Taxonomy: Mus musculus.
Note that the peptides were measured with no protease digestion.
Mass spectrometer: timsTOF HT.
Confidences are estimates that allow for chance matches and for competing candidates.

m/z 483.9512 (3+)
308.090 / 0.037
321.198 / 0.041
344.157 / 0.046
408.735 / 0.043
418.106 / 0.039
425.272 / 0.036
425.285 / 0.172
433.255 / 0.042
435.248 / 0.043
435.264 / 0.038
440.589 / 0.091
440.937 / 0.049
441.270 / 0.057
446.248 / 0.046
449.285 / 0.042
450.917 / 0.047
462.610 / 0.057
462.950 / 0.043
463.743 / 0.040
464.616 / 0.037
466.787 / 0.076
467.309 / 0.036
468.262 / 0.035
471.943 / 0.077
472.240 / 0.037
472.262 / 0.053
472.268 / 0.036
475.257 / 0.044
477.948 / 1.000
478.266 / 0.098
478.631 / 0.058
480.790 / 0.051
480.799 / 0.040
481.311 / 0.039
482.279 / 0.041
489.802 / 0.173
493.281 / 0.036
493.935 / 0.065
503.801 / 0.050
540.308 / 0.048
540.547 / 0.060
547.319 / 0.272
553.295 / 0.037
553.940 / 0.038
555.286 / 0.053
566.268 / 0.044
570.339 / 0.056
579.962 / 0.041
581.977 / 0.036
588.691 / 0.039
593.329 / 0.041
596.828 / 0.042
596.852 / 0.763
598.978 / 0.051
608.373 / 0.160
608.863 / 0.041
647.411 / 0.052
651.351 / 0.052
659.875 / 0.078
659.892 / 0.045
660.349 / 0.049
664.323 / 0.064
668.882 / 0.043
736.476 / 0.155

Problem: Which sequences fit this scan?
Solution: EKVDELKKKYGI
How sure: 0.99

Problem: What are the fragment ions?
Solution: 425.29 [y7 2+] | 440.94 [y11 3+] | 441.27 [y11 3+ 13C] | 472.24 [b4] | 477.95 [precursor-H2O 3+] | 478.27 [precursor-NH3 3+] | 480.80 [y8-H2O 2+] | 489.80 [y8 2+] | 547.32 [y9 2+] | 596.85 [y10 2+] | 608.37 [y5] | 651.35 [b11-NH3 2+] | 659.88 [b11 2+] | 736.48 [y6]